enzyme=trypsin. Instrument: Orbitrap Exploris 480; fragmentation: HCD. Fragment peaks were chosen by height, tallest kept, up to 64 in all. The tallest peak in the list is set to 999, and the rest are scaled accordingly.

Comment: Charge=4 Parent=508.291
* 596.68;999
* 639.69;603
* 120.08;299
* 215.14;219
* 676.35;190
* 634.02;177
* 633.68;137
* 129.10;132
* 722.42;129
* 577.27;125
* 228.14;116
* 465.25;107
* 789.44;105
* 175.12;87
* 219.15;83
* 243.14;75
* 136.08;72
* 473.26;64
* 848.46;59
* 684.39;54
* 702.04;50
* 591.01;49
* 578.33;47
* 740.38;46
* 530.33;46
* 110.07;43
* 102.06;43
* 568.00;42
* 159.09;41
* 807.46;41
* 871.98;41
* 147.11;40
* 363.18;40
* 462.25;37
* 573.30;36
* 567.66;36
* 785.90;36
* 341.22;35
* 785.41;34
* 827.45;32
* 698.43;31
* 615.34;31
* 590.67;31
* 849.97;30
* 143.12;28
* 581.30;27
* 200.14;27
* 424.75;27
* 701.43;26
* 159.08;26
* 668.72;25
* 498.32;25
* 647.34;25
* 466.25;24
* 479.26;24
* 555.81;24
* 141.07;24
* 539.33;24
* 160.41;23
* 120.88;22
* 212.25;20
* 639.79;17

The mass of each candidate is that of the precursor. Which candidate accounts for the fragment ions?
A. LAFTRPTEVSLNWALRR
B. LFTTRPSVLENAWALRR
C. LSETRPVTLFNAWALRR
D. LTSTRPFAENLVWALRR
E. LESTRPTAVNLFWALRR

Answer: E (LESTRPTAVNLFWALRR). b and y ions that find a matching peak: 4 for A, 4 for B, 5 for C, 4 for D and 9 for E.

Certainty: very strong
Assigned peaks: 596.68: y15+++, 639.69: y16+++, 120.08: imm(F), 215.14: a2, 722.42: y12++, 228.14: internal NL, 175.12: y1, 243.14: b2, 684.39: y5-NH3, 102.06: imm(E), 568.00: y14+++ 13C, 159.09: imm(W), 567.66: y14+++, 785.41: b7, 200.14: internal NL-CO, 424.75: y6++, 701.43: y5, 498.32: y4-NH3